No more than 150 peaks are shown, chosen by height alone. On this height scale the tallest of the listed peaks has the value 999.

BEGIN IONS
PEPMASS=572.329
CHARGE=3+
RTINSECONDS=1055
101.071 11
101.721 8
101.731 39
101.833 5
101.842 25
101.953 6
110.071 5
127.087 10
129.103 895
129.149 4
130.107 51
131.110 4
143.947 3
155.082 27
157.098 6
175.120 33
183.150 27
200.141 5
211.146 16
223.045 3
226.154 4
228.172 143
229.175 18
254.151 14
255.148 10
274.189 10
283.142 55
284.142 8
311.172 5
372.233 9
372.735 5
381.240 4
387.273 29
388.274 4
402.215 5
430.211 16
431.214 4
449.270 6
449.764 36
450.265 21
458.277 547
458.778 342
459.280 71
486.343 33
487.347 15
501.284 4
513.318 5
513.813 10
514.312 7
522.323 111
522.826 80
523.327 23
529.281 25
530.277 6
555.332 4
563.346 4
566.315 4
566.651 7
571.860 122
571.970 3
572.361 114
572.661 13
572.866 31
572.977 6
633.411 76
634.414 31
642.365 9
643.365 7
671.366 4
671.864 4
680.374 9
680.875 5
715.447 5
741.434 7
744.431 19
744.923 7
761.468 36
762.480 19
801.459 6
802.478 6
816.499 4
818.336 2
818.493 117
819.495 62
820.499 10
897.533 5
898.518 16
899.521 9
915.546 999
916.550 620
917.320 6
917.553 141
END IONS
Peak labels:
175.12: y1
715.45: y6
816.50: y7
555.33: y10^2
680.37: y12^2
744.43: y13^2
671.37: b12^2
200.14: a2
566.32: p-18^3
566.65: p-17^3
110.07: imm H
671.86: b12^2 isotope
680.88: y12^2 isotope
Match: NLKSYGVHTLDLAKR
Probability: 0.60
Probably co-isolated: VKPGQFVIVR (2+, m/z 571.86): b2 228.17, y2 274.19, y3 387.27, y4 486.34, y5 633.41, y6 761.47, y7 818.49, y8 915.55

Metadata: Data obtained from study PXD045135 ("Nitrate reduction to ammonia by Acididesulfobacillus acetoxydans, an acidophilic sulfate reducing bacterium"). The sample is from Acididesulfobacillus acetoxydans. The sample: strain: DSM 29876; material: cells; medium: anoxic basal medium with glycerol and yeast extract; time: mid-exponential phase; treatment: sulfate as electron acceptor (20 mM sulfate). Digestion protease: trypsin. Fragmentation by HCD; spectra measured on Orbitrap Exploris 480.